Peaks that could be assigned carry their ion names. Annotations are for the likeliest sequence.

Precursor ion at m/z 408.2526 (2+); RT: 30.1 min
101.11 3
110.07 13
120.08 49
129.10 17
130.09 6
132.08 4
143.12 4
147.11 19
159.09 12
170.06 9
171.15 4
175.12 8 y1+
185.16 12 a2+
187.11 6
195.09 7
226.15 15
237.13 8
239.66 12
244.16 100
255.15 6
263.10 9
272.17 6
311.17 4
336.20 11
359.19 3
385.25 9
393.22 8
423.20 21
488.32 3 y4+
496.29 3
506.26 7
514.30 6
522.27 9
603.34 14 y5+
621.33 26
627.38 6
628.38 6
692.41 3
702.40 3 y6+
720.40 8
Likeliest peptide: LVDLSLR, probability 50%; or LVDLLSR, probability 20%; or LVLDSLR, probability 5%
Precursor neutral mass: 814.491 Da

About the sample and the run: The analysed material came from Arabidopsis thaliana. Sample details: material: anthers; time: flower stage 12-15; genotype: wild type; extract: anti-FLAG immunoprecipitation. Cleavage enzyme: trypsin. Instrument: LTQ (fragmentation by HCD).